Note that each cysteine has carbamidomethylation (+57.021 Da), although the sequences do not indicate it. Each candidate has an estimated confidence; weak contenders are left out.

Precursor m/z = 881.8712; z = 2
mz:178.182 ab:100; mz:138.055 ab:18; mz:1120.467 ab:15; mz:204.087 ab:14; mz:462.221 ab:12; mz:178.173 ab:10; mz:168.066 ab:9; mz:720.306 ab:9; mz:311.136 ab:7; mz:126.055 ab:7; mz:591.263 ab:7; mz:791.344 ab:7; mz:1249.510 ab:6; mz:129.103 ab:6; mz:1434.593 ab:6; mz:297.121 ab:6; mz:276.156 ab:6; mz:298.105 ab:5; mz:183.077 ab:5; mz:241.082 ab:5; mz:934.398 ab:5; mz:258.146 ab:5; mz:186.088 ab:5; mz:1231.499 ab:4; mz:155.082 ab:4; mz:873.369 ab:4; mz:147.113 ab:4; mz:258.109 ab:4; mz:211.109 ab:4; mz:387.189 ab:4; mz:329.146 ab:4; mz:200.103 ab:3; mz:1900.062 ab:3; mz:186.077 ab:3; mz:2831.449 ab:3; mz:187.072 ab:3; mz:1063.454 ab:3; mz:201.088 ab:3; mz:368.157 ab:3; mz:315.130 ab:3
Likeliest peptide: EAQGQEGEE[Methyl]AEEGEEK (confidence 0.85)
Molecular formula: C69H107N19O35; Calculated monoisotopic mass: 1761.7177 Da; Matched intensity: 38%; Bonds covered: 12 of 15; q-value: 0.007; Species: Mus musculus; Precursor neutral mass: 1761.728 Da
Annotated peaks:
* 129.103 = y1-H2O+
* 147.113 = y1+
* 183.077 = b2-H2O+
* 201.088 = b2+
* 258.146 = y2-H2O+
* 276.156 = y2+
* 297.121 = int(GQE-H2O)
* 311.136 = b3-H2O+
* 315.130 = int(GQE)
* 329.146 = b3+
* 368.157 = b4-H2O+
* 387.189 = y3-H2O+
* 462.221 = y4+
* 591.263 = y5+
* 720.306 = y6+
* 791.344 = y7+
* 934.398 = y8+
* 1063.454 = y9+
* 1120.467 = y10+
* 1231.499 = y11-H2O+
* 1249.510 = y11+
* 1434.593 = y13+

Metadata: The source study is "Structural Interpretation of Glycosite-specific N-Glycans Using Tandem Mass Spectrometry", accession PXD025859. Recorded for this sample: organism: Mus musculus; material: brain; treatment: fucosidase. Cleavage enzyme: trypsin. Fragmentation was carried out by HCD, with Orbitrap Fusion Lumos as the instrument.